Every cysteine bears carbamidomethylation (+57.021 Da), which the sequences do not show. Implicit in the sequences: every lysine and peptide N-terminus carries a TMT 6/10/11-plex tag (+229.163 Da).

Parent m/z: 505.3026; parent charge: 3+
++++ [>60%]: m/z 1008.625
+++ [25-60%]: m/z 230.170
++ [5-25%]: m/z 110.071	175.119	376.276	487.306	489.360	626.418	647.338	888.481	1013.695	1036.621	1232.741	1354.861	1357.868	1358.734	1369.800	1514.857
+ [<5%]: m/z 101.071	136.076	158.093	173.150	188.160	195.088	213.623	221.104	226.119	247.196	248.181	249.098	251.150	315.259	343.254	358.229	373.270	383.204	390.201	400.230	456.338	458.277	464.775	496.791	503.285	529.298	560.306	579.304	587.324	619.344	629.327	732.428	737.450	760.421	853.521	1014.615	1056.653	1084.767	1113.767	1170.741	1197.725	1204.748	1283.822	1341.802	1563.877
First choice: CIGSIQHLK, 65% or CIGSLQHIK, 15% or CLGSIQHLK, 15%
I/L variants: identical fragment masses.
Peak labels for the first candidate:
| m/z | ion |
|---|---|
| 101.071 | imm. Q |
| 110.071 | imm. H |
| 230.170 | cleaved tag |
| 376.276 | y1 |
| 390.201 | b1 |
| 489.360 | y2 |
| 503.285 | b2 |
| 560.306 | b3 |
| 619.344 | a4 |
| 626.418 | y3 |
| 629.327 | b4-H2O |
| 647.338 | b4 |
| 732.428 | a5 |
| 737.450 | y4-NH3 |
| 760.421 | b5 |
| 888.481 | b6 |

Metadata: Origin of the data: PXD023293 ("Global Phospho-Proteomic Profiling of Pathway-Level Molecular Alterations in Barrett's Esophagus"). Sample source (organism): Homo sapiens. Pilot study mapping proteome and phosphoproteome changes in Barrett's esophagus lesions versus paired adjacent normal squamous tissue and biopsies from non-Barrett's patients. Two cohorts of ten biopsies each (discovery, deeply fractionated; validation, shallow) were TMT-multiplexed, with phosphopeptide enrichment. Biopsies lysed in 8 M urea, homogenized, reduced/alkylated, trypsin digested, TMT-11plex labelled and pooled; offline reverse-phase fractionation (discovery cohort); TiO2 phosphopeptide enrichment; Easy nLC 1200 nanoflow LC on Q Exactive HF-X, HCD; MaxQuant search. The sample: material: esophageal biopsy; multiplexed: Barrett's esophagus, paired adjacent normal and non-Barrett's control biopsies. The proteins had been digested by trypsin. The experiment used Q Exactive HF-X as its mass spectrometer. Multiply charged fragments may be listed at their singly charged m/z, since the data were charge-deconvoluted.